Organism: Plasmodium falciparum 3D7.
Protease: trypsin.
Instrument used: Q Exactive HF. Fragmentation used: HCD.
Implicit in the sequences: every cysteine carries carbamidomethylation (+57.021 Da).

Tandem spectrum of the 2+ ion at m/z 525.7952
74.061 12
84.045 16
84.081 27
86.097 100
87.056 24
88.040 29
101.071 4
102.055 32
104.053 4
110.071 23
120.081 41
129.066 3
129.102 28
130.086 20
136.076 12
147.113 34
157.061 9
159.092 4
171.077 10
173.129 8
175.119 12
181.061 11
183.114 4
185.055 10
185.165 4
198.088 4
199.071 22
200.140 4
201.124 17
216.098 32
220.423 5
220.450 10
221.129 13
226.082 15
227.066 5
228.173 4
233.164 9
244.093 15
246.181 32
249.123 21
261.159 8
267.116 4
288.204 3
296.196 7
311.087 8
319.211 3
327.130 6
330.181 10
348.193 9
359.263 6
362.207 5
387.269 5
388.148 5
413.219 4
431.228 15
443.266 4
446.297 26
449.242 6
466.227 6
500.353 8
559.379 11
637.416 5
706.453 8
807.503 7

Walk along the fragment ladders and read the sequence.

Neutral mass 1049.576 Da (precursor m/z 525.7952, 2+).

y series, reading in from the C-terminus, initial value water plus a proton (19.018):
y1 147.113: +128.095 = K
y2 246.181: +99.068 = V
y3 359.263: +113.082 = L/I
y4 446.297: +87.034 = S
y5 559.379: +113.082 = L/I
y6 706.453: +147.074 = F
y7 807.503: +101.050 = T
Remainder from the last y ion to MH+: 243.08 = possibly D + Q, or E + N

Sequence with mass gaps: <243.08>TFLSLVK. Each L may be isoleucine.

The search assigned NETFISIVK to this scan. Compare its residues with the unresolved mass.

Gap 243.08 -> NE (243.086)
Whole peptide: calculated 1049.576 Da, measured 1049.576.

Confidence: high, 99%
Ion assignments: [(86.097, "immonium L/I"), (120.081, "immonium F"), (147.113, "y1"), (246.181, "y2"), (102.055, "immonium E"), (216.098, "a2"), (129.102, "y1-H2O"), (84.081, "immonium K-NH3"), (446.297, "y4"), (87.056, "a1"), (249.123, "int. TF"), (130.086, "y1-NH3"), (201.124, "int. IS"), (84.045, "immonium E-H2O"), (244.093, "b2"), (226.082, "b2-H2O"), (221.129, "int. TF-CO"), (74.061, "immonium T"), (559.379, "y5"), (330.181, "int. FIS-H2O"), (348.193, "int. FIS"), (233.164, "int. FI-CO"), (706.453, "y6"), (173.129, "int. IS-CO"), (261.159, "int. FI"), (807.503, "y7"), (327.130, "b3-H2O"), (449.242, "int. TFIS"), (359.263, "y3"), (362.207, "int. TFI"), (227.066, "b2-NH3"), (228.173, "y2-H2O"), (183.114, "int. IS-H2O")]